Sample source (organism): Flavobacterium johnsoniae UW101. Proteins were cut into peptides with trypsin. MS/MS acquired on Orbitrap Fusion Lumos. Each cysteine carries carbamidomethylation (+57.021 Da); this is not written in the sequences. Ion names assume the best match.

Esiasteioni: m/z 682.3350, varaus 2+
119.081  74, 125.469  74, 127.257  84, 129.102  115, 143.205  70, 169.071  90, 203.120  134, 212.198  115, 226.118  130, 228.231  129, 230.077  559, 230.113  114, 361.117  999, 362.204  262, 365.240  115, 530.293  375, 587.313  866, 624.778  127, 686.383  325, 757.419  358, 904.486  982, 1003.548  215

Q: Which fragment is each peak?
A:
  361.12 b3
  904.49 y10
  587.31 y7
  230.08 b2
  530.29 y6
  757.42 y9
  686.38 y8
  362.20 y4
  1003.55 y11
  226.12 int(GPA)
  129.10 y1-H2O
  230.11 int(AGT)

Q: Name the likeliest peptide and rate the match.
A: NDMVFAVGPAGTGK
Conf.: 0.99

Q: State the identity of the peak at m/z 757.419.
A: The peak at m/z 757.419 is assigned to y9, which represents the last 9 residues (AVGPAGTGK), charge 1+.

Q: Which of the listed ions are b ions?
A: b2 and b3.